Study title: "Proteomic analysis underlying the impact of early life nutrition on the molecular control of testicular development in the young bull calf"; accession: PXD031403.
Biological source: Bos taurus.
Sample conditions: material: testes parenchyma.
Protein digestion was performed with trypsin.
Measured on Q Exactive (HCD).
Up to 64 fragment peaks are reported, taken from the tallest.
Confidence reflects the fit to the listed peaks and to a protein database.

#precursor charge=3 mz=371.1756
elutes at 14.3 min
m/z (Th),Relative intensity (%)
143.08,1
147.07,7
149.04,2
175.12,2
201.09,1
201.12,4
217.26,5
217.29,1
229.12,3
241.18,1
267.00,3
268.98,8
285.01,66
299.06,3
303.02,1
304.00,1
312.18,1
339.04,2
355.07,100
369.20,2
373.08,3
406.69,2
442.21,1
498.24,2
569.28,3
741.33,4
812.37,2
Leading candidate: VEAAGDAEGHR
P(correct): 90%
Modifications: none | Formula: C44H70N16O18 | Precursor mass error: -0.4 ppm | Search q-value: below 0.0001 | Residues whose order the peaks leave open: V1-E2, G5-D6
Fragment matches: 175.12 y1; 201.12 a2; 229.12 b2; 312.18 y2; 369.20 y3; 406.69 y8++; 442.21 y9++; 498.24 y4; 569.28 y5; 741.33 y7; 812.37 y8